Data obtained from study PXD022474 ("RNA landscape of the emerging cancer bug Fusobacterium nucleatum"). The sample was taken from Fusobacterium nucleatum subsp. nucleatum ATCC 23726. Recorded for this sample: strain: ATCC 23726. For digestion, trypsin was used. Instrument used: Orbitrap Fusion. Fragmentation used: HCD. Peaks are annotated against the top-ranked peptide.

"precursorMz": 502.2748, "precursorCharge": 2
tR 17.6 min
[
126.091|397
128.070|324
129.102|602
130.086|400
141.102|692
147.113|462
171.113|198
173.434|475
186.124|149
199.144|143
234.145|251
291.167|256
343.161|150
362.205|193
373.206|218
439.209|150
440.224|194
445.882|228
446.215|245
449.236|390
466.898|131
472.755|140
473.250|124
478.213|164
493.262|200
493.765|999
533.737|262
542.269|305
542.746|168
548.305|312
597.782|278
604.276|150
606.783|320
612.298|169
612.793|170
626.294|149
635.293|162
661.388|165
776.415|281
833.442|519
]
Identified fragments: 147.11 [y1]; 234.15 [y2]; 291.17 [y3]; 362.21 [y4]; 449.24 [y5]; 548.31 [y6]; 661.39 [y7]; 776.42 [y8]; 833.44 [y9]; 171.11 [b1]; 343.16 [b3]; 129.10 [y1-18]; 130.09 [y1-17]; 493.77 [prec-17^2]
First choice: (ac)-KGDIVSAGSK
How sure: highly likely, 90%
Theoretical neutral mass: 1002.5346 Da | Precursor mass error: +0.5 ppm | Matched intensity: 46% | Backbone bonds with an ion: 9 of 9 | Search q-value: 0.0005 | Organism: Fusobacterium nucleatum | Neutral mass: 1002.535 Da | Order not shown by the fragments: none